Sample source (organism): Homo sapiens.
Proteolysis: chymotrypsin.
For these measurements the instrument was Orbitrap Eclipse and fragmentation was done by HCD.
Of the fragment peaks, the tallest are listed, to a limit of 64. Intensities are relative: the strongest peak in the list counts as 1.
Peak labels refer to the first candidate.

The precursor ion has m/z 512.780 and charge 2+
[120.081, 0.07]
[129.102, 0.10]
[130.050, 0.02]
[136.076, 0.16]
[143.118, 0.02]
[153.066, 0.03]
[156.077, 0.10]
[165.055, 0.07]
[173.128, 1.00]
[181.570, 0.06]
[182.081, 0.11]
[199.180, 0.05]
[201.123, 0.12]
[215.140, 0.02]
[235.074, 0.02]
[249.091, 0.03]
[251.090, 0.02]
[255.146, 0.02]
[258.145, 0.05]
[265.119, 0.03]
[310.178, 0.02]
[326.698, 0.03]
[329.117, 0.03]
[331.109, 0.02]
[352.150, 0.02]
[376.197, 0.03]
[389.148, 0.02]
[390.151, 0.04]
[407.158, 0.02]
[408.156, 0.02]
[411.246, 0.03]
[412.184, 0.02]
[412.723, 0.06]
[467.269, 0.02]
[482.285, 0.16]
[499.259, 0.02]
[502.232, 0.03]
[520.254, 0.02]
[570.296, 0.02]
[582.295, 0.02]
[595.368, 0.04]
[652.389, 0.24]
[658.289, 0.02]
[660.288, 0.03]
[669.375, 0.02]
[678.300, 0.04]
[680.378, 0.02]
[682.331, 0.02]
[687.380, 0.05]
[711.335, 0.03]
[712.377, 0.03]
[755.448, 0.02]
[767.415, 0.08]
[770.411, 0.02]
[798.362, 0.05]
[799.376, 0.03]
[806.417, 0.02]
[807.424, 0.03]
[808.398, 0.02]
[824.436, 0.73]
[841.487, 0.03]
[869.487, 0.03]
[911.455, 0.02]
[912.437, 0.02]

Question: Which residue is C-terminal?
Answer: Residue: histidine (H).

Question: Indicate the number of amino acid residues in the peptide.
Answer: The peptide has 10 residues.

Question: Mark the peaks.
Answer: 173.128 a2 | 824.436 y8 | 652.389 y6 | 482.285 y4 | 201.123 b2 | 156.077 y1 | 767.415 y7 | 412.723 y8^2+ | 258.145 b3 | 595.368 y5 | 326.698 y6^2+ | 411.246 y3 | 869.487 b9 | 841.487 a9 | 255.146 y2 | 770.411 b8 | 412.184 b5-18

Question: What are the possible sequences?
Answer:
- SIGDGIARVH 0.99

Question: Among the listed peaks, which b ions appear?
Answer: b2, b3, b8 and b9.